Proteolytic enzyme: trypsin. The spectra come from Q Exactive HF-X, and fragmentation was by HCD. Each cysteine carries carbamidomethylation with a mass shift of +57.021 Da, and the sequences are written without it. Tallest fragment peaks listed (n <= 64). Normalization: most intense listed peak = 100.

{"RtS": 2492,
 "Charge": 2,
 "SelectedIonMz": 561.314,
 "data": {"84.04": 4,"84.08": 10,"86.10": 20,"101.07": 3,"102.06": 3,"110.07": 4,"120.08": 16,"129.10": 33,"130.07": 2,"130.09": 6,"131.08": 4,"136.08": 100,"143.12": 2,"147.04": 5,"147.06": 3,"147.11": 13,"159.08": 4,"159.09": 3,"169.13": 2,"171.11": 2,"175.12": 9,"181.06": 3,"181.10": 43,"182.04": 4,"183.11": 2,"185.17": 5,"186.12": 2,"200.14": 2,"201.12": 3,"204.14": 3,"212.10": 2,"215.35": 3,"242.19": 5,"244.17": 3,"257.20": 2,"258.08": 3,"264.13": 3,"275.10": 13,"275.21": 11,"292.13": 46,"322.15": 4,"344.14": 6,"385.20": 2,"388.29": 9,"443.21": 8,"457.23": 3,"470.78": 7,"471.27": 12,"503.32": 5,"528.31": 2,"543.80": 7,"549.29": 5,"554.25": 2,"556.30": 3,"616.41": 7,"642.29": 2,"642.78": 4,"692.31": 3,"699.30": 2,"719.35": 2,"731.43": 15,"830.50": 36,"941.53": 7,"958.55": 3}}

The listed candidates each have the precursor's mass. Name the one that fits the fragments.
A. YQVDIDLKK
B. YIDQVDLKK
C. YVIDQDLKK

Option A: YQVDIDLKK.

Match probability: 0.99
Peak identities: imm. Q-17 84.04; imm. K-17 84.08; imm. L/I 86.10; imm. Q 101.07; y1-18 129.10; y1-17 130.09; imm. Y 136.08; y1 147.11; internal LK 242.19; y2-18 257.20; a2 264.13; b2-17 275.10; y2 275.21; b2 292.13; internal DID 344.14; y3 388.29; internal VDID 443.21; internal DIDL 457.23; y8-18^2 470.78; y8-17^2 471.27; y4 503.32; y5 616.41; y6 731.43; y7 830.50; y8-17 941.53; y8 958.55